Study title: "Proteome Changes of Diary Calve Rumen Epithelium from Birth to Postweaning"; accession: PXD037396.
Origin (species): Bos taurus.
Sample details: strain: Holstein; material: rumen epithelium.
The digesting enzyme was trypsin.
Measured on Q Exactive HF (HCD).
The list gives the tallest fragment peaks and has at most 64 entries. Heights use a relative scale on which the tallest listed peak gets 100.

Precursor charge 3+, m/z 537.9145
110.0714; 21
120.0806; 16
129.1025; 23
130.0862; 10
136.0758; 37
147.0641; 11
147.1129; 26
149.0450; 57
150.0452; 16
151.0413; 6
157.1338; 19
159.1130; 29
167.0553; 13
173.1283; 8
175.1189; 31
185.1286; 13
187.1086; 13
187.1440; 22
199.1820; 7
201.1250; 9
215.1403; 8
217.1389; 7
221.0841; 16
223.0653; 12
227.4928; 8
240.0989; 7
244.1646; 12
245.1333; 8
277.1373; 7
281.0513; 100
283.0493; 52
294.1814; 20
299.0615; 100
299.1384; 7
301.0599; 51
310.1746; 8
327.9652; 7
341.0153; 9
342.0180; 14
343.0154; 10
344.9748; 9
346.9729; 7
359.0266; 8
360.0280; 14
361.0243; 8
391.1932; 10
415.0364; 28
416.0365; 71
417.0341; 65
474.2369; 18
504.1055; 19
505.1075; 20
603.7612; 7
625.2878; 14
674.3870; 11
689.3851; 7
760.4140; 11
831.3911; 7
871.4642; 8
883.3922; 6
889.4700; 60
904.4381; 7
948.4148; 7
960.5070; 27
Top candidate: SSTIQFHTSESMEK (prob. 60%) or other (prob. 40%)
Precursor neutral mass: 1610.722 Da
Assigned peaks:
147.1129	y1
129.1025	y1-H2O
110.0714	H immonium
120.0806	F immonium
130.0862	y1-NH3
948.4148	y8
603.7612	y10-NH3^2